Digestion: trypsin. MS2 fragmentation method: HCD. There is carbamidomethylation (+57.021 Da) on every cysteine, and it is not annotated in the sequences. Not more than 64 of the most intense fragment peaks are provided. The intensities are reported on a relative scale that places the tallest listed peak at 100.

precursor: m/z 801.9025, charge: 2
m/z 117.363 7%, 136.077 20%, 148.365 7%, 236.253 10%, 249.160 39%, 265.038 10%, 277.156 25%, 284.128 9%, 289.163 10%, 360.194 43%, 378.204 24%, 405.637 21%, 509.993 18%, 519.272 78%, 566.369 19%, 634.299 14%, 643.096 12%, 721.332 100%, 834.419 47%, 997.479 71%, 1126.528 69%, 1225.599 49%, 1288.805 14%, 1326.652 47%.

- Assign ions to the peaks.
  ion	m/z
y3+ +GGR	289.163
y5+ +MV	519.272
y6+ +N(deam)	634.299
y7+ +S	721.332
y8+ +L	834.419
y9+ +Y	997.479
y10+ +E	1126.528
y11+ +V	1225.599
y12+ +T	1326.652
b2+ +LY	277.156
b3+ +T	378.204
b3-H2O+	360.194
a2+	249.160
imm. Y	136.077

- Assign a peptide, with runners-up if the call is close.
  LYTVEYLSN(deam)MVGGR (0.99)